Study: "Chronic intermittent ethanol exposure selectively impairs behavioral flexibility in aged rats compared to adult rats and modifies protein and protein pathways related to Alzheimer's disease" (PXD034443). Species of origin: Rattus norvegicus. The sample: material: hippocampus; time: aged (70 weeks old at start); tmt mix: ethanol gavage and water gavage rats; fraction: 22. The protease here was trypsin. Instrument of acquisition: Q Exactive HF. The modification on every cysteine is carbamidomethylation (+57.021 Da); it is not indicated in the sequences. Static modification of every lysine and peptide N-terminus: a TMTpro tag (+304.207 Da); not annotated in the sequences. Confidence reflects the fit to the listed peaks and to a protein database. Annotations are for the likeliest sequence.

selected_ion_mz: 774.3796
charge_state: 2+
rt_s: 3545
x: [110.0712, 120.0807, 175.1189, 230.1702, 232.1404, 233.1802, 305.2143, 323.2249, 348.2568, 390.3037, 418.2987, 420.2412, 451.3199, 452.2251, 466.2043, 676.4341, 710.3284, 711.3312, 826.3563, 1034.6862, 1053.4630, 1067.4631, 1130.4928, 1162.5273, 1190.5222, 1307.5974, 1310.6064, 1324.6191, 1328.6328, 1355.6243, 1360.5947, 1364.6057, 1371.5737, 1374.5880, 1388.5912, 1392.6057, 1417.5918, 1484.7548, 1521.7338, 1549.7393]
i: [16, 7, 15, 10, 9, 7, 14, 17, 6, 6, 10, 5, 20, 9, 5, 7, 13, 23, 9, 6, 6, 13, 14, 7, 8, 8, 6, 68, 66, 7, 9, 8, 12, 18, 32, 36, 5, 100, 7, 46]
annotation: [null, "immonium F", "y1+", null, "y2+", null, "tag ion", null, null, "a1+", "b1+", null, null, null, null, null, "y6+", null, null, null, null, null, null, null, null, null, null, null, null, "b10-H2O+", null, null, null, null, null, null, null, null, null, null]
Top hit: LGM(+15.99)TDAFMEGR, 0.90
Error: +0.1 ppm | Bond coverage: 4 of 10 | Species: Rattus norvegicus | Precursor neutral mass: 1546.745 Da